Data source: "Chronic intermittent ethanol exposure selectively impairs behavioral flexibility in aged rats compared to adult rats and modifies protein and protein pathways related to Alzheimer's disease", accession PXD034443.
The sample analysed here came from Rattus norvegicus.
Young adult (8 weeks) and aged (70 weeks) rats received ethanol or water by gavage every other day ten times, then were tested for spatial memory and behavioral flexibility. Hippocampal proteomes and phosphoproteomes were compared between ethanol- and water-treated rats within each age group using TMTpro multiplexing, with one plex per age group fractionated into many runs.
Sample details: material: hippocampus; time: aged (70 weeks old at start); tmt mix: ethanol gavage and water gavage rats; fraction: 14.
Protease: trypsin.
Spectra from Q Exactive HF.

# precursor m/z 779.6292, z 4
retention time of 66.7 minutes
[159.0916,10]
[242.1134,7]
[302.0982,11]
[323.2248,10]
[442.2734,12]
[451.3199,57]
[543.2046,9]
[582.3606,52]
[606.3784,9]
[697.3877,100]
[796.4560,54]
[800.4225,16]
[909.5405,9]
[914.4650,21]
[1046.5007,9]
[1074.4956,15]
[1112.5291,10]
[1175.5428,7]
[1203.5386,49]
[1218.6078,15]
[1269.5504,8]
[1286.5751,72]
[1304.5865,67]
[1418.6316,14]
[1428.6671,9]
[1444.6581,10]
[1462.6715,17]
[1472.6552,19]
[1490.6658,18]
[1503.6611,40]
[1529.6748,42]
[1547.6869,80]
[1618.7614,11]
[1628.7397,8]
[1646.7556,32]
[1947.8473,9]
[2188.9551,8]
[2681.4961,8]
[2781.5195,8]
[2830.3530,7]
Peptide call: [TMTpro]-HTQENC[Carbamidomethyl]ETWGVN[Deamidated]GETGTLVDMK[TMTpro] - 85%
Formula: C119[13C]14H209N31[15N]4O46S2
Calculated monoisotopic mass: 3114.4883 Da
Intensity explained: 83%
Bond coverage: 15 of 21
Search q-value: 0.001
Protein: T-complex protein 1 subunit gamma (Cct3, Q6P502)
Location: 470-491
Taxon: Rattus norvegicus
Assignments: 159.09 is Imm-W | 302.10 is internal N[Deamidated]GE | 442.27 is b1+ | 451.32 is y1+ | 582.36 is y2+ | 697.39 is y3+ | 796.46 is y4+ | 800.42 is b4+ | 909.54 is y5+ | 914.47 is b5+ | 1046.50 is a6+ | 1074.50 is b6+ | 1175.54 is a7+ | 1203.54 is b7+ | 1286.58 is b8-H2O+ | 1304.59 is b8+ | 1462.67 is a9+ | 1472.66 is b9-H2O+ | 1490.67 is b9+ | 1529.67 is b10-H2O+ | 1547.69 is b10+ | 1618.76 is a11+ | 1628.74 is b11-H2O+ | 1646.76 is b11+ | 1947.85 is b14+ | 2188.96 is b17-H2O+